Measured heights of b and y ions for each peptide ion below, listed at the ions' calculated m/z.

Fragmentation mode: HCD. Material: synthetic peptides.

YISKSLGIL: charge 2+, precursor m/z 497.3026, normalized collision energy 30
-----
862.503: 19 (b8)
830.535: 11 (y8)
749.419: 43 (b7)
717.451: 100 (y7)
692.398: 6 (b6)
630.419: 5 (y6)
502.324: 3 (y5)
492.282: 4 (b4)
375.213: 3 (b7(2+))
364.187: 4 (b3)
277.155: 21 (b2)
245.186: 4 (y2)
132.102: 51 (y1)
-----

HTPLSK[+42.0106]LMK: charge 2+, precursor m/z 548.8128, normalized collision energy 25
-----
959.559: 11 (y8)
950.513: 1 (b8)
858.512: 100 (y7)
819.472: 2 (b7)
480.283: 6 (y8(2+))
278.153: 2 (y2)
239.114: 68 (b2)
147.113: 6 (y1)
-----

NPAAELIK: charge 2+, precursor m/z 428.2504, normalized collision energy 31
-----
741.451: 15 (y7)
644.398: 76 (y6)
596.304: 3 (b6)
573.361: 53 (y5)
502.324: 32 (y4)
483.220: 4 (b5)
373.281: 56 (y3)
371.229: 99 (y7(2+))
354.177: 3 (b4)
283.140: 7 (b3)
260.197: 39 (y2)
212.103: 19 (b2)
147.113: 100 (y1)
-----